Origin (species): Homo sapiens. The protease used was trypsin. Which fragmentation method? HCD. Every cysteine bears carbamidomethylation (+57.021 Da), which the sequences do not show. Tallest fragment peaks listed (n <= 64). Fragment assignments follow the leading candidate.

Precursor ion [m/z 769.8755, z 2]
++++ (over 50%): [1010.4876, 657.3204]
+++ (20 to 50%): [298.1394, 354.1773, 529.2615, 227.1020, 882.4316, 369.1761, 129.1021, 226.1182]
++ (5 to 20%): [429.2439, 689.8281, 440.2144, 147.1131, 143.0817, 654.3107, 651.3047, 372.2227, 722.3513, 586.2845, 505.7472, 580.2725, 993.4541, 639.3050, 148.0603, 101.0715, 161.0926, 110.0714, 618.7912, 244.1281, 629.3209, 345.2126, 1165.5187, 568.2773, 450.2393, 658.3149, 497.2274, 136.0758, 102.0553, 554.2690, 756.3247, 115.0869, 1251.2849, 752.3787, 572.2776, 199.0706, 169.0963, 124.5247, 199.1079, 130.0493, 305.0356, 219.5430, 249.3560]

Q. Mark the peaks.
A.
| m/z | ion |
|---|---|
| 101.0715 | immonium Q |
| 102.0553 | immonium E |
| 143.0817 | y2-H2O |
| 161.0926 | y2 |
| 169.0963 | int. AP |
| 199.1079 | int. PE-CO |
| 226.1182 | int. PQ |
| 227.1020 | int. PE |
| 298.1394 | int. EAP |
| 354.1773 | int. PQQ |
| 369.1761 | b7-NH3^2+ |
| 440.2144 | b4-NH3 |
| 497.2274 | b9-NH3^2+ |
| 505.7472 | b9^2+ |
| 529.2615 | y6 |
| 554.2690 | b10^2+ |
| 568.2773 | b5-H2O |
| 580.2725 | int. PQQPE |
| 586.2845 | b5 |
| 618.7912 | b11^2+ |
| 629.3209 | a6 |
| 639.3050 | b6-H2O |
| 651.3047 | int. PQQPEA |
| 654.3107 | b12^2+ |
| 657.3204 | b6 |
| 689.8281 | b13^2+ |
| 882.4316 | b8 |
| 993.4541 | b9-NH3 |
| 1010.4876 | b9 |

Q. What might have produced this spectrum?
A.
  KAQEEAPQQPEAAAA (prob. 99%)

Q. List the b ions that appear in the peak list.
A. b5, b6, b8, b9, b10, b11, b12 and b13.

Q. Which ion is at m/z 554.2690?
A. The signal at m/z 554.2690 is annotated b10^2+: the first 10 residues (KAQEEAPQQP), charge 2+.

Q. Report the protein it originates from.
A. Band 4.1-like protein 1 (EPB41L1, Q9H4G0), residues 13 to 27.

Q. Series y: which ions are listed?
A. y2 and y6.